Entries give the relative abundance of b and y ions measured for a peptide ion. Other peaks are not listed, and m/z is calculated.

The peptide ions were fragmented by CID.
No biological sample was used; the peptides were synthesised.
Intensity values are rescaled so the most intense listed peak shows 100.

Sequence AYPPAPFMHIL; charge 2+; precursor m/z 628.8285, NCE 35
-----
500.250, 2 = b5
506.739, 2 = b9²⁺
511.778, 100 = y9²⁺
563.281, 4 = b10²⁺
593.310, 1 = y10²⁺
597.303, 1 = b6
757.407, 1 = y6
925.496, 1 = y8
1022.549, 2 = y9
-----

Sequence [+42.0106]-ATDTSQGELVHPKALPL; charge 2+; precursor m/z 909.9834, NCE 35
-----
330.130, 4 = b3
342.239, 7 = y3
413.276, 10 = y4
431.177, 22 = b4
518.209, 9 = b5
541.371, 16 = y5
587.353, 2 = y11²⁺
638.424, 87 = y6
639.802, 33 = b12²⁺
646.268, 24 = b6
651.382, 4 = y12²⁺
694.898, 9 = y13²⁺
703.289, 31 = b7
703.849, 11 = b13²⁺
739.368, 42 = b14²⁺
745.422, 28 = y14²⁺
775.482, 77 = y7
795.910, 80 = b15²⁺
802.936, 6 = y15²⁺
832.332, 35 = b8
844.436, 9 = b16²⁺
853.460, 15 = y16²⁺
874.551, 22 = y8
945.416, 53 = b9
987.635, 20 = y9
1044.484, 20 = b10
1116.678, 6 = y10
1173.699, 27 = y11
1181.543, 100 = b11
1278.596, 2 = b12
1301.758, 5 = y12
1388.790, 8 = y13
1406.691, 5 = b13
1477.728, 5 = b14
1489.837, 2 = y14
1590.812, 41 = b15
-----

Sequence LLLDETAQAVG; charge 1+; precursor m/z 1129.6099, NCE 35
-----
584.329, 2 = b5
685.377, 1 = b6
756.414, 6 = b7
884.472, 14 = b8
955.509, 43 = b9
1054.578, 100 = b10
-----

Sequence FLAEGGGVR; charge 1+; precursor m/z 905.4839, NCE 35
-----
261.160, 1 = b2
331.209, 2 = y3
332.197, 2 = b3
388.230, 3 = y4
445.252, 100 = y5
461.239, 2 = b4
574.294, 6 = y6
575.282, 6 = b6
632.304, 6 = b7
645.331, 11 = y7
731.372, 16 = b8
758.416, 9 = y8
-----

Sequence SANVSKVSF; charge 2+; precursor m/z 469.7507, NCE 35
-----
159.076, 10 = b2
166.086, 17 = y1
253.118, 28 = y2
273.119, 14 = b3
343.695, 22 = b7²⁺
352.187, 5 = y3
372.188, 42 = b4
387.211, 3 = b8²⁺
390.716, 46 = y7²⁺
426.235, 2 = y8²⁺
459.220, 7 = b5
480.282, 13 = y4
567.314, 100 = y5
587.315, 6 = b6
666.382, 23 = y6
686.383, 35 = b7
773.415, 30 = b8
780.425, 39 = y7
-----

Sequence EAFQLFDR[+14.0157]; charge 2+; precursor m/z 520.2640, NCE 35
-----
189.135, 8 = y1
201.087, 4 = b2
304.162, 42 = y2
346.690, 14 = y5²⁺
348.155, 4 = b3
420.224, 34 = y6²⁺
451.230, 100 = y3
476.214, 5 = b4
564.314, 69 = y4
589.298, 11 = b5
692.373, 19 = y5
736.366, 3 = b6
839.441, 12 = y6
851.393, 2 = b7
-----

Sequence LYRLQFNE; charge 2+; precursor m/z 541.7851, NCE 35
-----
262.103, 45 = y2
277.155, 16 = b2
337.703, 1 = b5²⁺
403.711, 6 = y6²⁺
409.172, 54 = y3
411.237, 19 = b6²⁺
433.256, 43 = b3
468.259, 100 = b7²⁺
485.243, 7 = y7²⁺
546.340, 5 = b4
650.314, 19 = y5
674.398, 97 = b5
806.416, 27 = y6
821.467, 57 = b6
935.510, 29 = b7
969.479, 4 = y7
-----

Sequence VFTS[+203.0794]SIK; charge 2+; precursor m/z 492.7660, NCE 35
-----
247.144, 41 = b2
260.197, 2 = y2
347.229, 1 = y3
348.192, 5 = b3
443.232, 3 = y6²⁺
637.340, 16 = y4
638.303, 7 = b4
725.335, 1 = b5
738.388, 100 = y5
838.419, 1 = b6
885.456, 5 = y6
-----

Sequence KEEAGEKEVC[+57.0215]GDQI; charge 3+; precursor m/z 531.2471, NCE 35
-----
260.160, 2 = y2
386.695, 2 = b7²⁺
387.187, 2 = b3
432.209, 5 = y4
451.217, 3 = b8²⁺
500.751, 27 = b9²⁺
580.766, 49 = b10²⁺
592.240, 8 = y5
609.277, 4 = b11²⁺
644.289, 5 = b6
666.790, 28 = b12²⁺
667.798, 24 = y12²⁺
730.820, 100 = b13²⁺
-----